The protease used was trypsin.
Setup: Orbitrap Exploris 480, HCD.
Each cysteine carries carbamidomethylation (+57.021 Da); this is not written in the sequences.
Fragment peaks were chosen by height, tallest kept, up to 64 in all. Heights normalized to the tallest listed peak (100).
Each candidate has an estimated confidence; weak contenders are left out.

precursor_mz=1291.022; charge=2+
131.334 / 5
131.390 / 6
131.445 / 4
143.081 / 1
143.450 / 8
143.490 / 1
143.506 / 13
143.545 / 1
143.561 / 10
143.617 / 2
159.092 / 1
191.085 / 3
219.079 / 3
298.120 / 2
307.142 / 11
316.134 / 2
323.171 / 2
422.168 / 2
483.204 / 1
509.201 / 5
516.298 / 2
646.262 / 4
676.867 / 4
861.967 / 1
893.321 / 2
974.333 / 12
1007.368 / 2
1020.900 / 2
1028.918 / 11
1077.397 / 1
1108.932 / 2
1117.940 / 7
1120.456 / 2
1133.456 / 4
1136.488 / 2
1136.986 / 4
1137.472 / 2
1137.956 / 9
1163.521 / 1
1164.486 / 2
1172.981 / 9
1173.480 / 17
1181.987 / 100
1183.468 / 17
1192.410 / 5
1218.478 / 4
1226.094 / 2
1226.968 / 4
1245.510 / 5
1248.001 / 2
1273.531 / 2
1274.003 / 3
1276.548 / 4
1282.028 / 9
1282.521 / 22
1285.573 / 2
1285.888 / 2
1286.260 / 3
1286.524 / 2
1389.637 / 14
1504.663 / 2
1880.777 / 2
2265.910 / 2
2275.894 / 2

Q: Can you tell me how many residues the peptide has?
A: Its length is 21 residues.

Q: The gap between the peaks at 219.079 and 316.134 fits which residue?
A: Here the gap is 97.055, a match for proline (P) with its residue mass of 97.053.

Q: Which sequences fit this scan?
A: SMPPQCSCEDIRLNSCHSDCK (0.99)

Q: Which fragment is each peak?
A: 307.14 -> y2, 422.17 -> y3, 509.20 -> y4, 646.26 -> y5, 893.32 -> y7, 1007.37 -> y8, 1120.46 -> y9, 1276.55 -> y10, 1389.64 -> y11, 1504.66 -> y12, 1880.78 -> y15, 1020.90 -> y16++, 2265.91 -> y18, 1133.46 -> y18++, 1181.99 -> y19++, 219.08 -> b2, 316.13 -> b3, 1077.40 -> b9, 1192.41 -> b10, 1137.96 -> b19++, 1172.98 -> y19-H2O++, 1173.48 -> y19-NH3++, 298.12 -> b3-H2O, 191.09 -> a2, 1282.03 -> precursor-H2O++, 1282.52 -> precursor-NH3++, 323.17 -> internal PPQ, 483.20 -> internal PPQC